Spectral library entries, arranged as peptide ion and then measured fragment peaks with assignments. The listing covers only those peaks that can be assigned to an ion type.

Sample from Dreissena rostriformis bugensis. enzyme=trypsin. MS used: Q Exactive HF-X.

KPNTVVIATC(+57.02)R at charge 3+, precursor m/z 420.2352
133.043 182 Imm-C(cam)
158.092 222 y_1-NH3
175.119 875 y_1
226.155 192 b_2
313.151 121 int. PNT
318.123 131 y_2-NH3
335.145 152 y_2
412.219 107 int. PNTV
423.233 101 b_4-H2O
436.197 541 y_3
441.247 263 b_4
489.221 143 y_4-H2O
507.235 999 y_4
522.307 145 b_5-H2O
540.314 436 b_5
602.311 97 y_5-H2O
620.317 472 y_5
639.383 526 b_6
719.386 145 y_6
Probability: 99%

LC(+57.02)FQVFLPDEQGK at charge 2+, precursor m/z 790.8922
120.081 454 Imm-F
129.102 156 y_1-H2O
133.043 69 Imm-C(cam)
147.112 66 y_1
204.135 90 y_2
213.088 47 int. PD
246.127 95 a_2
274.122 561 b_2
276.134 155 int. FQ
280.112 71 int. C(+57.02)F-CO
308.107 70 int. C(+57.02)F
315.168 57 y_3-NH3
326.172 106 int. LPD
332.192 120 y_3
375.204 113 int. FQV
421.191 80 b_3
436.165 158 int. C(+57.02)FQ
443.222 69 y_4-H2O
461.237 109 y_4
470.190 121 int. PDEQ
535.236 55 int. C(+57.02)FQV
549.253 75 b_4
655.304 115 y_6-H2O
656.295 100 y_6-NH3
673.314 999 y_6
786.397 256 y_7
933.465 328 y_8
1032.531 221 y_9
1143.575 96 y_10-NH3
1307.661 78 y_11
Probability: 99%

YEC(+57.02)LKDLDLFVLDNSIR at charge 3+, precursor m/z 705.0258
120.081 999 Imm-F
133.043 50 Imm-C(cam)
136.076 293 Imm-Y
173.128 62 int. SI-CO
175.119 274 y_1
185.165 117 int. VL-CO
201.123 147 int. SI
213.159 60 int. VL
219.149 106 int. FV-CO
229.118 82 int. DL
233.164 113 int. LF-CO
247.145 54 int. FV
261.160 115 int. LF
265.118 155 a_2
288.202 47 y_2
293.113 121 b_2
328.185 49 int. VLD
375.234 55 y_3
453.144 129 b_3
472.243 65 y_4-NH3
475.254 57 int. DLFV
489.278 392 y_4
519.231 85 b_8(2+)
587.272 71 y_5-NH3
604.303 586 y_5
700.357 59 y_6-NH3
717.389 901 y_6
809.337 50 b_6
816.458 474 y_7
922.440 84 b_7
963.529 177 y_8
1037.461 207 b_8
1150.552 174 b_9
Probability: 99%